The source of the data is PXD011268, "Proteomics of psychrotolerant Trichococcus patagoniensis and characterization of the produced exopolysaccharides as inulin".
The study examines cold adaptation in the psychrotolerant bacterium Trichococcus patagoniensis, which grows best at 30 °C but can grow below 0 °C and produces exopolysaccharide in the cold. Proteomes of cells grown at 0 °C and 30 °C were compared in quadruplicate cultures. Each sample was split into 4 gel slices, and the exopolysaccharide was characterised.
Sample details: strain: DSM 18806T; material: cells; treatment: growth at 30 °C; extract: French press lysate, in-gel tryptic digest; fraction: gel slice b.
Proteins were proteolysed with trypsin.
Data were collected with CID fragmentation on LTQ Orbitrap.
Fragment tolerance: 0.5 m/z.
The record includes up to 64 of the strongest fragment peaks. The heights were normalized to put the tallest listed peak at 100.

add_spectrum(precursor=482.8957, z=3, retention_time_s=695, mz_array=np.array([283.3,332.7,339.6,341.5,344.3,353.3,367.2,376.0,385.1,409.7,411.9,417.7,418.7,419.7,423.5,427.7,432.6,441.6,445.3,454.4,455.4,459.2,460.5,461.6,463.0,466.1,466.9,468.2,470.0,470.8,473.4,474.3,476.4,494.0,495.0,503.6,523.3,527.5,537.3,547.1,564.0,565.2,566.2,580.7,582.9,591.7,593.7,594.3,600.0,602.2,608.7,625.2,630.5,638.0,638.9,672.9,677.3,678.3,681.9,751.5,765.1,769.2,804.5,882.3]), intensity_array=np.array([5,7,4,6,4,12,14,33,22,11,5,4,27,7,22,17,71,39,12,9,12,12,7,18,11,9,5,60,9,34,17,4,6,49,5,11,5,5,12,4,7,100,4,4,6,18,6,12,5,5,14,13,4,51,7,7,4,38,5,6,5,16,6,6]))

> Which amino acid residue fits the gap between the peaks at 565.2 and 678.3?
The match is leucine or isoleucine (L/I): gap 113.1, residue mass 113.1.

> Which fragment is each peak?
494.0: y4, 565.2: y5, 678.3: y6, 339.6: y6^2, 591.7: y11^2, 625.2: b5, 769.2: b7, 385.1: b7^2, 882.3: b8, 441.6: b8^2, 432.6: b8-H2O^2, 468.2: b9-H2O^2, 503.6: b10-H2O^2, 495.0: y4 iso1, 566.2: y5 iso1

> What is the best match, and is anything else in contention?
TYRGM(ox)GSLAAM(ox)EK
Posterior probability: 99%

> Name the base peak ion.
mz=565.2; ion=y5; description=the last 5 residues (AAMEK), charge 1+